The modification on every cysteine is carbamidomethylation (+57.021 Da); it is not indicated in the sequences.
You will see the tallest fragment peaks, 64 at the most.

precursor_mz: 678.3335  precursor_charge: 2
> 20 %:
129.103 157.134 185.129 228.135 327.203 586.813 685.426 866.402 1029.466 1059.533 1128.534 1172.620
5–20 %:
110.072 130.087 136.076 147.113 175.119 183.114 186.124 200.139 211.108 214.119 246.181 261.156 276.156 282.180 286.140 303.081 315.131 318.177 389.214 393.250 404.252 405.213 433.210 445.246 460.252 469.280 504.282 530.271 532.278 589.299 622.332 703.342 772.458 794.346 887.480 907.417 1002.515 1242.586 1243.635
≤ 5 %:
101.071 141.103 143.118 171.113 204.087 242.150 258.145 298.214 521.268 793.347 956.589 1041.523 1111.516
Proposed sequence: INVYYNEAAGNK, probability 99%
Mods: none
Calculated mass: 1354.6517 Da
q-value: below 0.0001
Measured neutral mass: 1354.652 Da
Residues whose order the peaks leave open: none
Fragment annotation: y1-H2O (129.10) | y1-NH3 (130.09) | Y immonium (136.08) | y1 (147.11) | internal NV-CO (186.12) | a2 (200.14) | b2-NH3 (211.11) | internal NV (214.12) | b2 (228.14) | y2 (261.16) | internal NEA (315.13) | y3 (318.18) | b3 (327.20) | y4 (389.21) | y5 (460.25) | y6 (589.30) | y7 (703.34) | y8 (866.40) | y9 (1029.47) | y10-NH3 (1111.52) | y10 (1128.53) | y11 (1242.59)

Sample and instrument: Species of origin: Homo sapiens. Sample details: material: brain tissue; clinical group: idiopathic Parkinson's disease. The peptides come from proteins digested with trypsin. Instrument used: Q Exactive HF. Fragmentation used: HCD.